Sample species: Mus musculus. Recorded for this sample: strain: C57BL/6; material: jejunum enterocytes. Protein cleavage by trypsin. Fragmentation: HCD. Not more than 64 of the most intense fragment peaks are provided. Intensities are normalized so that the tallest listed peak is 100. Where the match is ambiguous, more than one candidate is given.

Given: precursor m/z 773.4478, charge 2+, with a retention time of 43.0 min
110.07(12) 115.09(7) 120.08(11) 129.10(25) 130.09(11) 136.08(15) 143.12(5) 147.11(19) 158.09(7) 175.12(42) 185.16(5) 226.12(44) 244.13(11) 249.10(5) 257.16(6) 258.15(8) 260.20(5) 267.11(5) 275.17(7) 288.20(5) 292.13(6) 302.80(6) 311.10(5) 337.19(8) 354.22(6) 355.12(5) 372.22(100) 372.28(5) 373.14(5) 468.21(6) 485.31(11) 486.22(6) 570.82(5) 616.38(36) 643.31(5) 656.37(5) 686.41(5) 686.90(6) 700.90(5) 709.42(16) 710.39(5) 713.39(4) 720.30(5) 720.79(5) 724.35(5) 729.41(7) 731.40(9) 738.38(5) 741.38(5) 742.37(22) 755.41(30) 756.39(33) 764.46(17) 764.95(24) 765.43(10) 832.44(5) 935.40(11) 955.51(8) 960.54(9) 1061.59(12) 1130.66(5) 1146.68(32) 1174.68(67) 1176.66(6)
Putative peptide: RLQFWTKTLPQK 99%
Precursor error: -1.1 ppm; Matched intensity: 40%; Cleavages seen: 7 of 11; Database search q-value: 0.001; Order not fixed by the main ion series: R1-W5
Interpreted peaks:
imm. F: 120.08
y1-H2O: 129.10
y1-NH3: 130.09
y1: 147.11
y2-H2O: 257.16
y2-NH3: 258.15
y2: 275.17
y3-H2O: 354.22
y3: 372.22
y4: 485.31
b5-H2O: 713.39
b5: 731.40
b6: 832.44
b7: 960.54
b8: 1061.59
a9: 1146.68
b9: 1174.68